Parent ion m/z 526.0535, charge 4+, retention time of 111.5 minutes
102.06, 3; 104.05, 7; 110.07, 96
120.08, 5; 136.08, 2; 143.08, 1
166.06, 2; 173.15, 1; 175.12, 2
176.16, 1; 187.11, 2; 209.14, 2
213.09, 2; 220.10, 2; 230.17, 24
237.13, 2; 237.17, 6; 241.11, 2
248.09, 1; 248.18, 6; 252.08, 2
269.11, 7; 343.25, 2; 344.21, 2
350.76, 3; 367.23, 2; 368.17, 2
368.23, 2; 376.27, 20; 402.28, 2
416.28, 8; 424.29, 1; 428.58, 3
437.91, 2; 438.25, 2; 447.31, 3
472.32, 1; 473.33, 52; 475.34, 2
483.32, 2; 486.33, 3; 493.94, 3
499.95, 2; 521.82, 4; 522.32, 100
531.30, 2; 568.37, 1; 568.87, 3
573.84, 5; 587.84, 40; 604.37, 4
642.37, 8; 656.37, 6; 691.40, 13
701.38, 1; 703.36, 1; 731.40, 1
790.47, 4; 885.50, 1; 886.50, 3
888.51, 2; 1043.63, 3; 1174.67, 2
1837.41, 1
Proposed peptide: [TMT6plex]-LK[TMT6plex]MPDMHVSMPK[TMT6plex] [0.99]
Formula: C85[13C]12H164N19[15N]3O22S3
Protein: AHNAK nucleoprotein (Ahnak, E9Q616)
Species: Mus musculus
Order taken from the database: P4-D5
What each peak is: 376.27 [y1 +K[TMT6plex]]; 473.33 [y2 +P]; 237.17 [y2^2]; 604.37 [y3 +M]; 691.40 [y4 +S]; 790.47 [y5 +V]; 343.25 [b1 +[TMT6plex]-L]; 350.76 [b2^2 +K[TMT6plex]]; 416.28 [b3^2 +M]; 1043.63 [b5 +PD]; 522.32 [b5^2]; 1174.67 [b6 +M]; 587.84 [b6^2]; 656.37 [b7^2 +H]; 437.91 [b7^3]; 499.95 [b9^3 +VS]; 187.11 [VS internal]; 209.14 [HV-CO internal]; 213.09 [PD internal]; 237.13 [HV internal]; 241.11 [MH-CO internal]; 269.11 [MH internal]; 368.17 [MHV internal]; 701.38 [K[TMT6plex]MPD internal]; 104.05 [M immonium]; 110.07 [H immonium]; 230.17 [tag ion]; 438.25 [b7^3 isotope]

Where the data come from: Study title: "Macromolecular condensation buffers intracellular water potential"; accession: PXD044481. The origin of the sample is Mus musculus. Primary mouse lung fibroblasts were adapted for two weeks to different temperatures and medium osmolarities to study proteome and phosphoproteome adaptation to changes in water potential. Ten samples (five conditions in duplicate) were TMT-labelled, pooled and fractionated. Experimental condition: material: primary lung fibroblasts; tmt channels: control, hypoosmotic, hyperosmotic, low temperature, high temperature (duplicates) mixed in one run. Enzyme used for proteolysis: trypsin. Run on Q Exactive, fragmented with HCD.